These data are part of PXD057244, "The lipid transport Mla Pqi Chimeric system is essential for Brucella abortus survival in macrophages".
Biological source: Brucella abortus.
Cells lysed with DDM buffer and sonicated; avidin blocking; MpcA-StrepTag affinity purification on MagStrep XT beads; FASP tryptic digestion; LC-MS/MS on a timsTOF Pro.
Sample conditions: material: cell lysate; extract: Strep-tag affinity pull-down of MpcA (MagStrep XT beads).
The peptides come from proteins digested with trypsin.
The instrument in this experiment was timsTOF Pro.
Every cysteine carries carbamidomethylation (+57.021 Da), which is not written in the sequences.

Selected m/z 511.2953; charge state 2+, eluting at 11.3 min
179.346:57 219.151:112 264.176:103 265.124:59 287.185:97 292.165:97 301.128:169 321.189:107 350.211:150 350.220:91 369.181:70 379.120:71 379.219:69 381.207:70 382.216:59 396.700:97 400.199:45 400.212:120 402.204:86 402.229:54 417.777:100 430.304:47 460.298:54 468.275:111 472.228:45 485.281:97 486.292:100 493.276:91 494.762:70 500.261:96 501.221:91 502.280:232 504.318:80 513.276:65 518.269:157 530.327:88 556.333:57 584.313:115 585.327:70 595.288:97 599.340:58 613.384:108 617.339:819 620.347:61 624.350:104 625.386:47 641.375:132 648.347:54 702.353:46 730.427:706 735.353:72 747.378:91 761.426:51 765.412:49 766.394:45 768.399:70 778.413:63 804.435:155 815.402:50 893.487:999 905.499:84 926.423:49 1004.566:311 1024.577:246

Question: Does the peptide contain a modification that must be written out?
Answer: No modifications to list.

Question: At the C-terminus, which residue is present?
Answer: Lysine, i.e. K.

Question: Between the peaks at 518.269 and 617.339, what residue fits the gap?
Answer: That is a gap of 99.070, so it matches valine (V) (residue mass 99.068).

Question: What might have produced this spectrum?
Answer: KYIVHYAK, 99%

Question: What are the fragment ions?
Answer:
a2	264.18
b2	292.17
int HY	301.13
b5++	321.19
int IVH	350.22
y3	381.21
int VHY	400.20
y4-H2O	500.26
b4	504.32
y4	518.27
a5	613.38
y5	617.34
b5-NH3	624.35
b5	641.38
y6	730.43
b6	804.44
y7	893.49

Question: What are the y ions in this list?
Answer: y3, y4, y5, y6 and y7.